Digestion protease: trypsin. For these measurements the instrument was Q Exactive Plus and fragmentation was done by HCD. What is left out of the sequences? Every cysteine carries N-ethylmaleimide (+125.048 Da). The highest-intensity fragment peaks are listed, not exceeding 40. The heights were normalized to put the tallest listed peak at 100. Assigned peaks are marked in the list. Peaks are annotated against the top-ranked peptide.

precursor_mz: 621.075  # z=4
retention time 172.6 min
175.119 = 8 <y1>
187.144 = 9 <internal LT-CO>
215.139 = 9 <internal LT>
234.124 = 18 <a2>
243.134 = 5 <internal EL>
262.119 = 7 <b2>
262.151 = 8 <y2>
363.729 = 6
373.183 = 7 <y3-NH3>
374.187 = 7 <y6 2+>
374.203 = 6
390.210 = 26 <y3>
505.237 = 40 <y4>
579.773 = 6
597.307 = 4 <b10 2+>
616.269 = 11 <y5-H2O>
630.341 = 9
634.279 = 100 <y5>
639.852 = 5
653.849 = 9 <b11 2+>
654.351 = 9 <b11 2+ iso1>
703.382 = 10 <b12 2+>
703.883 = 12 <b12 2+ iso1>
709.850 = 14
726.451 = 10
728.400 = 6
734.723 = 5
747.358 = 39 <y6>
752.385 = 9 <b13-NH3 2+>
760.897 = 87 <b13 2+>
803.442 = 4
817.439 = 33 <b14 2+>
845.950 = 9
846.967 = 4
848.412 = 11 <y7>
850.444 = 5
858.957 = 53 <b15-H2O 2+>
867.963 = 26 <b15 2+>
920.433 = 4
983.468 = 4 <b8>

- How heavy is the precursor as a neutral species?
  2480.271 Da = 4 × (m/z − 1.00728).

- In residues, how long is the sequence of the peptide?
  21 residues in total.

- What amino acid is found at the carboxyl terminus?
  Arginine (R).

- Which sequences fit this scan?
  NFGELEHRPLLVDLTIEDQSR - very high